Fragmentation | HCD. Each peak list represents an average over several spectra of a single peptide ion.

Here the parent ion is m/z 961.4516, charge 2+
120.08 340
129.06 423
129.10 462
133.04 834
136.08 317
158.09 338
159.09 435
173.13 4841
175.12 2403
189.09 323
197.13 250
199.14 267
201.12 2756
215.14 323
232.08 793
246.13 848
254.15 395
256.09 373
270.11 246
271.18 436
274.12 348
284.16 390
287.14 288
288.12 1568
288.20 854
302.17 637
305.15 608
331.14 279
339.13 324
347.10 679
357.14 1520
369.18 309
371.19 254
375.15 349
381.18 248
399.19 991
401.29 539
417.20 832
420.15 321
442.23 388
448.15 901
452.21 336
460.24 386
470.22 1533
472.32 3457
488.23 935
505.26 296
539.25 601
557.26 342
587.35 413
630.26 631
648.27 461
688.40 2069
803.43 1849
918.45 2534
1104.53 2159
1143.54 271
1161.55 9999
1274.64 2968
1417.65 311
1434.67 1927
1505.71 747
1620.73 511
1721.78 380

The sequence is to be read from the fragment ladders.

The precursor ion at m/z 961.4516 carries charge 2+, so its neutral mass is 1920.889 Da.

y fragments, read from the C-terminus, starting with one water and one proton (19.018):
y1 175.12: +156.10 = R
y2 288.20: +113.08 = L/I
y3 401.29: +113.09 = L/I
y4 472.32: +71.03 = A
y5 587.35: +115.03 = D
y6 688.40: +101.05 = T
y7 803.43: +115.03 = D
y8 918.45: +115.02 = D
y9 1104.53: +186.08 = W
y10 1161.55: +57.02 = G
y11 1274.64: +113.09 = L/I
y(n) 1434.67: +160.03 = a gap consistent with C + G
y(n) 1505.71: +71.04 = A
y(n) 1620.73: +115.02 = D
y(n) 1721.78: +101.05 = T
Interval from the last y ion to the full peptide (MH+): 200.12 = a gap consistent with L/I + S, or T + V

In the b series, reading runs from the N-terminus and begins at a proton (1.007):
b2 201.12: +200.11 = a gap consistent with L/I + S, or T + V
b3 302.17: +101.05 = T
b4 417.20: +115.03 = D
b5 488.23: +71.03 = A
b(n) 648.27: +160.04 = a gap consistent with C + G

From these steps alone: [200.11]TDA[160.04]LGWDDTDALLR. L = Leu or Ile.

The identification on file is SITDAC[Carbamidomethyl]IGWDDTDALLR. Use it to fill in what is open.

Gap 200.11 -> SI (200.116)
Gap 160.04 -> C[Carbamidomethyl] (160.031)
Whole peptide: calculated 1920.889 Da, measured 1920.889.

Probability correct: 99%
Peak identities:
immonium C(cam) 133.04
y1-NH3 158.09
immonium W 159.09
a2 173.13
y1 175.12
int. IT-H2O 197.13
b2 201.12
int. IT 215.14
int. AC[Carbamidomethyl] 232.08
int. C[Carbamidomethyl]I-CO 246.13
int. TDA-H2O 270.11
y2-NH3 271.18
int. C[Carbamidomethyl]I 274.12
b3-H2O 284.16
int. TDA 288.12
y2 288.20
b3 302.17
int. C[Carbamidomethyl]IG 331.14
int. DAC[Carbamidomethyl] 347.10
b4-H2O 399.19
y3 401.29
b4 417.20
int. TDAC[Carbamidomethyl] 448.15
a5 460.24
b5-H2O 470.22
y4 472.32
b5 488.23
y5 587.35
b6-H2O 630.26
b6 648.27
y6 688.40
y7 803.43
y8 918.45
y9 1104.53
y10-H2O 1143.54
y10 1161.55
y11 1274.64
y12-NH3 1417.65
y12 1434.67
y13 1505.71
y14 1620.73
y15 1721.78